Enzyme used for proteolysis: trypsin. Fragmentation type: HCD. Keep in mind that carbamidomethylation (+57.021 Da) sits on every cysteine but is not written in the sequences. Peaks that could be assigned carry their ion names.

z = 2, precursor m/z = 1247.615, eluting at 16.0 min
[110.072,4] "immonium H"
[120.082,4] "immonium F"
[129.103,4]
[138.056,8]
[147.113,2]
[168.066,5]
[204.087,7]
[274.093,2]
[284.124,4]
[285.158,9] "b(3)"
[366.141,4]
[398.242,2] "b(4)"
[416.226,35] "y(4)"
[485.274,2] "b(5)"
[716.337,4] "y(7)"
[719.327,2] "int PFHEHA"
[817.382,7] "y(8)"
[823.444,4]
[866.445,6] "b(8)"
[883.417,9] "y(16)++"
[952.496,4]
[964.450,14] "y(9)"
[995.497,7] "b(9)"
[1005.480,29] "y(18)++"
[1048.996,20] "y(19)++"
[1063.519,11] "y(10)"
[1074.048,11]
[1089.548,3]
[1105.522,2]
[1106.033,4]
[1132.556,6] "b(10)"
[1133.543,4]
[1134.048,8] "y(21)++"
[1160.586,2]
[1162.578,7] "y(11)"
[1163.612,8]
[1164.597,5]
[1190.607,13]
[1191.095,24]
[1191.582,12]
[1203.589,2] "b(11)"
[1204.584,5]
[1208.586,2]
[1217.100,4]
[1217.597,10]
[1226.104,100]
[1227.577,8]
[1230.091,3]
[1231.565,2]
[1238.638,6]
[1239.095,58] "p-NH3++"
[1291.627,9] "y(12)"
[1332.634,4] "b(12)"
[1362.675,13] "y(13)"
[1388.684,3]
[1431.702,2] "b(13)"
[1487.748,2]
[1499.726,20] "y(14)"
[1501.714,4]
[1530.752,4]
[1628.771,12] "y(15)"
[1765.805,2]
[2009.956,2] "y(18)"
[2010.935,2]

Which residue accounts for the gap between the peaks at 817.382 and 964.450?
The residue matching the gap of 147.068 is phenylalanine (F), residue mass 147.068.

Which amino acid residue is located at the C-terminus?
Arginine, R.

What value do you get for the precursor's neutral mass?
The value is 2493.215 Da, the product of (m/z − 1.00728) and 2.

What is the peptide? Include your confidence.
[Carbamyl]-ALGISPFHEHAEVVFTANDSGPR
Match confidence: 99%